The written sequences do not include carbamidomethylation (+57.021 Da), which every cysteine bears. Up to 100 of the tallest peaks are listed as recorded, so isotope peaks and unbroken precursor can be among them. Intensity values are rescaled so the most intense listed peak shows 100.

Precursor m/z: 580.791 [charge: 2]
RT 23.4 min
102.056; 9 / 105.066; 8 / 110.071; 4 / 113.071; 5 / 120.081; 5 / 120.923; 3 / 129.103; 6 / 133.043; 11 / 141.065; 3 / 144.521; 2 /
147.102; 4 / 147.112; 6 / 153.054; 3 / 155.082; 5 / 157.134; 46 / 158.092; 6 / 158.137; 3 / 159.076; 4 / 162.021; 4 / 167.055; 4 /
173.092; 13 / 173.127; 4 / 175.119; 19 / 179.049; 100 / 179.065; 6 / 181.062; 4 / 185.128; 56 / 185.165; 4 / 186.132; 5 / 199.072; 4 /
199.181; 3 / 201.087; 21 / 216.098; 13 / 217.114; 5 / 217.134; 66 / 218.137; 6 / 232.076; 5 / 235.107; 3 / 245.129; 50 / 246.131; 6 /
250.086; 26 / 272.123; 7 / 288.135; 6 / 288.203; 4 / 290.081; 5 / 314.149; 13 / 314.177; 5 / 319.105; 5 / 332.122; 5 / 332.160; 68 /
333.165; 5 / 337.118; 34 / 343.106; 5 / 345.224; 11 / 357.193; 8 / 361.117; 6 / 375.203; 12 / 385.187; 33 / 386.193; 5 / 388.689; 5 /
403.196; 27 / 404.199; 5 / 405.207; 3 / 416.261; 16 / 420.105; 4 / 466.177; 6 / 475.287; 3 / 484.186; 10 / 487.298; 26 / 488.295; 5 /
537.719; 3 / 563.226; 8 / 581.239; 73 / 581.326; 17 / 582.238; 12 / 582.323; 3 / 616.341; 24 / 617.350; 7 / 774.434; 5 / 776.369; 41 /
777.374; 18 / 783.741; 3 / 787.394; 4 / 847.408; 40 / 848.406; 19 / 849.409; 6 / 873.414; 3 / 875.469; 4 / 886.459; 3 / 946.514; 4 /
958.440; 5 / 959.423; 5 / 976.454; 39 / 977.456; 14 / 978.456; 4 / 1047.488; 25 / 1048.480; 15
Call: IAEACEAAGIR [99%]
PTMs: only the fixed ones
Bond coverage: 10 of 10
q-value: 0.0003
Measured neutral mass: 1159.567 Da
Order not fixed by the main ion series: none
Labelled peaks: b2 185.13, a2 157.13, y7 776.37, y8 847.41, y9 976.45, y5 487.30, y10 1047.49, y6 616.34, y1 175.12, y8+i 848.41, y7+i 777.37, y4 416.26, y9+i 977.46, imm. C(cam) 133.04, y3 345.22, imm. E 102.06, y6+i 617.35, internal AEA 272.12, y8+2i 849.41, internal EAC 361.12, y1-17 158.09, internal EAC-18 343.11, y9-18 958.44, y7(2+) 388.69, y9-17 959.42, b2+i 186.13, y9+2i 978.46, y2 288.20, a2+i 158.14

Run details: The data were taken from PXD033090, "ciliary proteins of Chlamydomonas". Sample organism: Chlamydomonas reinhardtii. Sample details: strain: 21gr (CC-1690, mt+); genotype: wild type; material: cilia. Peptides were produced with trypsin as the protease. The peptide ions were fragmented by HCD; the mass spectrometer was Q Exactive HF.